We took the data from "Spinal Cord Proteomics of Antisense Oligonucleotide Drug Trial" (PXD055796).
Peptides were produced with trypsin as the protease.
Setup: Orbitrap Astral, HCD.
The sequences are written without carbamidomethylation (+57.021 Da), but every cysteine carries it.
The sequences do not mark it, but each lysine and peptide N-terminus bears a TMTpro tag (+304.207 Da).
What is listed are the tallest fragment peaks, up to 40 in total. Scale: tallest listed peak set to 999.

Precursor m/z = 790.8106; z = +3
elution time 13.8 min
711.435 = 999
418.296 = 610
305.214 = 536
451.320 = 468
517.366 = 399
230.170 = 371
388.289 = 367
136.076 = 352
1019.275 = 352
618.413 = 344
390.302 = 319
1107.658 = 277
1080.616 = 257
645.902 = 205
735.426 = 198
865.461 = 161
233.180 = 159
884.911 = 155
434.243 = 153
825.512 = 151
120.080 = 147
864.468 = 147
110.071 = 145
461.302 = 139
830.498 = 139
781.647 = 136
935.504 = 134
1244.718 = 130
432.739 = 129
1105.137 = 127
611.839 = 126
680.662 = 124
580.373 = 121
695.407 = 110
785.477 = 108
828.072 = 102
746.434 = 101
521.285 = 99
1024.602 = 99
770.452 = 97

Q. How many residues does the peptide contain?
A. 12 residues.

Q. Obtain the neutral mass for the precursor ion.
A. Multiplying (m/z − 1.00728) by 3 gives a neutral mass of 2369.410 Da.

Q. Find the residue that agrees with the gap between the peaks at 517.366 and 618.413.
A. Observed difference: 101.047. Matching residue: threonine (T). Residue mass: 101.048.

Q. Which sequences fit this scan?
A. IVTLFSDFKPYK (confidence 99%)

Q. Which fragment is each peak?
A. immonium F 120.08, immonium Y 136.08, cleaved tag 305.21, a1 390.30, b1 418.30, y1 451.32, b2 517.37, internal FK 580.37, b3 618.41, y5(2+) 645.90, internal DFK 695.41, y3 711.44, b9(2+) 830.50, b7 1080.62